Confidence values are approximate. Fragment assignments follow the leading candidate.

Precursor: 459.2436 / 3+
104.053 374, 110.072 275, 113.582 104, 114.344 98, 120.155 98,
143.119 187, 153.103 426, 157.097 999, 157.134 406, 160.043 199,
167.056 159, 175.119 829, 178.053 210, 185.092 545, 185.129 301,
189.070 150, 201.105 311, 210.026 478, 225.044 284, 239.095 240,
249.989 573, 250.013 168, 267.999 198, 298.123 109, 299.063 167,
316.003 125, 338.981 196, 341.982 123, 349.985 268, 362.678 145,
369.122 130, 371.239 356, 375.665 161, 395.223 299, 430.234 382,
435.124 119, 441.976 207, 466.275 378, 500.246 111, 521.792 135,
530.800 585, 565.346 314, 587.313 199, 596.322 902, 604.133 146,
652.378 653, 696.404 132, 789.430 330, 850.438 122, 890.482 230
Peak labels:
- 175.12: y1 +R
- 466.28: y3 +YK
- 565.35: y4 +V
- 652.38: y5 +S
- 789.43: y6 +H
- 395.22: y6^2
- 890.48: y7 +T
- 530.80: y9^2 +GL
- 596.32: y10^2 +M
- 430.23: y11^3 +P
- 185.09: b2 +SP
- 362.68: b7^2
- 521.79: y9-H2O^2
- 587.31: y10-H2O^2
- 298.12: b3-H2O
- 157.10: a2
- 189.07: internal-MG
- 104.05: imm(M)
- 110.07: imm(H)
ID: SPMGLTHSVYKR
Conf.: 99%
Intensity explained: 54%
Organism: Chlamydomonas reinhardtii
Precursor neutral mass: 1374.709 Da
Residues whose order the peaks leave open: G4-L5, Y10-K11

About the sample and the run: The sample was taken from Chlamydomonas reinhardtii. The digest was prepared with trypsin. Spectra from Q Exactive.